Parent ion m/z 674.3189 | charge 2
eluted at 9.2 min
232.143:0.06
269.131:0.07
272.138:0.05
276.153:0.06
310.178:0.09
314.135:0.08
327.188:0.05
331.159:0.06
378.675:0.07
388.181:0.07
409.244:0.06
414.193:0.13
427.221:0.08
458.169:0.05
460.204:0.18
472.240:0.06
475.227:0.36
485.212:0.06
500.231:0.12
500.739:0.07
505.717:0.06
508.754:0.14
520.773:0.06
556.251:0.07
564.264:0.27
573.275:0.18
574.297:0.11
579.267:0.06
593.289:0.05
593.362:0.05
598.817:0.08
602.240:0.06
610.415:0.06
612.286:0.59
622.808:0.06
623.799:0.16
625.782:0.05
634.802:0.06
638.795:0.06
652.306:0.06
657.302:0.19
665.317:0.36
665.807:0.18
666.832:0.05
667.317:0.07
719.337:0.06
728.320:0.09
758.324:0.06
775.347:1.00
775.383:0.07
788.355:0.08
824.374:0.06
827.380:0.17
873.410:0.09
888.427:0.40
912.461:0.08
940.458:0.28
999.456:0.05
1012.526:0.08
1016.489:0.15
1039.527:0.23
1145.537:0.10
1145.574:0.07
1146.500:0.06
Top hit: TTEQLYHNEGR
Posterior probability: 99%
Other candidates: none
Modified residues: none | Chemical formula: C56H86N18O21 | Calculated mass: 1346.6215 Da | Mass error: +1.3 ppm | Cleavages seen: 8 of 10 | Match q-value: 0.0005
Fragment assignments: 775.347 -> y6, 612.286 -> y5, 888.427 -> y7, 665.317 -> precursor-H2O++, 475.227 -> y4, 564.264 -> y9-H2O++, 460.204 -> b4, 573.275 -> y9++, 665.807 -> precursor-NH3++, 623.799 -> y10++, 1016.489 -> y8, 508.754 -> y8++, 500.231 -> y8-NH3++, 1145.537 -> y9, 873.410 -> b7, 314.135 -> b3-H2O, 556.251 -> b5-NH3, 388.181 -> y6++, 232.143 -> y2, 758.324 -> y6-NH3, 719.337 -> b6-NH3, 472.240 -> int. TEQL, 999.456 -> y8-NH3

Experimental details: Material from Adineta vaga was analysed. Sample conditions: material: whole animal soluble protein extract. The protease here was trypsin. Instrument | timsTOF Pro.